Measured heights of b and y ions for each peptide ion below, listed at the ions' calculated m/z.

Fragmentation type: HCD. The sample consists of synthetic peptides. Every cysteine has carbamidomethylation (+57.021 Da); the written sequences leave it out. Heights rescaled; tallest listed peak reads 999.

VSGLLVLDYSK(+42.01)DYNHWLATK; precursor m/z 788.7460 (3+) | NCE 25
147.113 20 y1
187.108 120 b2
244.129 120 b3
248.160 50 y2
319.198 70 y3
357.213 150 b4
432.282 50 y4
470.297 260 b5
569.366 110 b6
618.361 30 y5
659.333 20 y10^2
682.450 40 b7
702.849 80 y11^2
755.420 20 y6
841.894 380 y13^2
869.463 20 y7
898.436 889 y14^2
947.970 999 y15^2
1004.512 779 y16^2
1032.526 40 y8
1061.054 50 y17^2
1089.565 390 y18^2
1133.081 310 y19^2
1147.553 40 y9
1317.659 20 y10
1404.691 20 y11
1795.865 10 y14

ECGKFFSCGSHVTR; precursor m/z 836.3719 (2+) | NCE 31
175.119 115 y1
276.167 138 y2
290.081 149 b2
347.102 57 b3
375.235 103 y3
475.197 46 b4
512.294 103 y4
599.326 34 y5
622.265 184 b5
656.347 172 y6
663.325 149 y11^2
691.835 287 y12^2
749.316 34 b13^2
769.334 57 b6
771.851 184 y13^2
816.378 230 y7
903.410 643 y8
1050.479 861 y9
1197.547 999 y10
1325.642 46 y11
1382.663 138 y12
1396.577 34 b12

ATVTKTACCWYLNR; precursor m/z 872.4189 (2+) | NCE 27
173.092 50 b2
175.119 100 y1
272.160 60 b3
289.162 80 y2
373.208 250 b4
402.246 80 y3
501.303 80 b5
565.309 70 y4
602.351 160 b6
673.388 100 b7
686.318 260 y10^2
728.342 40 b12^2
736.842 490 y11^2
751.389 60 y5
786.377 280 y12^2
836.900 70 y13^2
911.419 130 y6
1071.450 350 y7
1142.487 450 y8
1243.535 999 y9
1342.592 60 b11
1371.630 210 y10
1455.676 50 b12
1472.677 200 y11
1571.746 40 y12

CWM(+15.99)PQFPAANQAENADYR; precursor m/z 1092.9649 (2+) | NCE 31
175.119 110 y1
338.182 450 y2
347.117 709 b2
494.153 759 b3
638.289 130 y5
660.302 30 y12^2
719.264 60 b5
767.332 50 y6
838.369 160 y7
846.392 170 y15^2
866.332 130 b6
966.428 40 y8
1080.470 180 y9
1151.508 110 y10
1319.597 999 y12
1466.666 170 y13
1691.777 240 y15

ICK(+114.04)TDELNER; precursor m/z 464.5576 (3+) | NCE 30
175.119 290 y1
266.148 40 y4^2
274.122 220 b2
304.162 190 y2
366.671 50 b5^2
418.204 999 y3
516.260 50 b3
531.289 709 y4
559.775 120 y8^2
617.308 40 b4
639.791 200 y9^2
660.331 330 y5
775.358 280 y6
861.377 70 b6
876.406 500 y7

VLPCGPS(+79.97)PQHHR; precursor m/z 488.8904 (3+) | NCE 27
175.119 102 y1
213.160 234 b2
225.122 10 y3^2
312.178 92 y2
337.678 143 y5^2
449.237 153 y3
469.703 10 y7^2
498.214 112 y8^2
577.295 10 y4
626.756 999 y10^2
674.348 143 y5
683.298 20 y11^2
938.399 20 y7
995.421 41 y8

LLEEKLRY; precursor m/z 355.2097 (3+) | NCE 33
182.081 120 y1
227.175 30 b2
290.184 60 y4^2
338.182 390 y2
354.706 40 y5^2
419.227 100 y6^2
451.266 779 y3
475.769 200 y7^2
579.361 639 y4
708.404 999 y5
837.446 739 y6

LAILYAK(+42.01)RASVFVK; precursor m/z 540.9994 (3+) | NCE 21
185.128 200 b2
298.213 110 b3
403.748 20 y7^2
411.297 30 b4
488.801 20 y8^2
524.319 80 y9^2
605.851 529 y10^2
662.393 669 y11^2
718.935 999 y12^2
754.453 330 y13^2